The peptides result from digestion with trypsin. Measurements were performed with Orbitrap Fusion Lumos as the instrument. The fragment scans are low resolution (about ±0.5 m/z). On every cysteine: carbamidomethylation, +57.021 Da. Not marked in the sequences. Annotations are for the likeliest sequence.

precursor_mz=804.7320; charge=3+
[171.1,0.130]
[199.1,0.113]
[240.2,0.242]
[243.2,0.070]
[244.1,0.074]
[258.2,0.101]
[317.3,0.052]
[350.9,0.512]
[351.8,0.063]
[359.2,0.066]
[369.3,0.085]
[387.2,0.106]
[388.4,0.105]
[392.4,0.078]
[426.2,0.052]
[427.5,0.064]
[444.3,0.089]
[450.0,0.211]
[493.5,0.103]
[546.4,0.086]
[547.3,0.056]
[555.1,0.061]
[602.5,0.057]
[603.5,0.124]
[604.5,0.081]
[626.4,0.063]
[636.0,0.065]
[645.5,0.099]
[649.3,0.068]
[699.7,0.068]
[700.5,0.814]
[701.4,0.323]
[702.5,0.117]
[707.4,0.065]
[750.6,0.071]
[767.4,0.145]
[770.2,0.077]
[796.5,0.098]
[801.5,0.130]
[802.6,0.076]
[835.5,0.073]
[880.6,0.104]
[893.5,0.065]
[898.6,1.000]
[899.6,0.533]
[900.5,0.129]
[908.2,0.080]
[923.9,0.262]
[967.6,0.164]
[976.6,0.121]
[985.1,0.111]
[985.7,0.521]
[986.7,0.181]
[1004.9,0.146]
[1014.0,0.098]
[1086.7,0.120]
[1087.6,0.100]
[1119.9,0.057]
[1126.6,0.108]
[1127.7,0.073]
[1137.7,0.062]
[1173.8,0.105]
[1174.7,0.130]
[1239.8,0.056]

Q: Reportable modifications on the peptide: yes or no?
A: None to report.

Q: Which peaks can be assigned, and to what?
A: 317.3: y3, 388.4: y4, 546.4: y6, 603.5: y7, 700.5: y8, 350.9: y8(2+), 801.5: y9, 898.6: y10, 450.0: y10(2+), 985.7: y11, 493.5: y11(2+), 1086.7: y12, 1173.8: y13, 985.1: y20(2+), 1014.0: y21(2+), 258.2: b3, 387.2: b4, 444.3: b5, 1126.6: b11, 1239.8: b12, 1119.9: b24(2+), 880.6: y10-18, 967.6: y11-18, 835.5: y17-18(2+), 240.2: b3-18, 369.3: b4-18, 426.2: b5-18, 707.4: b8-18, 893.5: b9-18, 701.4: y8 iso1, 802.6: y9 iso1, 899.6: y10 iso1, 986.7: y11 iso1, 1087.6: y12 iso1, 1127.7: b11 iso1

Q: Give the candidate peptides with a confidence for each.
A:
1. GSLEGPPSWSQLSTSPTPGSAAAAR [firm, 99%]

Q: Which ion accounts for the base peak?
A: That's y10 at m/z 898.6, in other words the last 10 residues (PTPGSAAAAR), charge 1+.

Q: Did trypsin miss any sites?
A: Zero missed sites.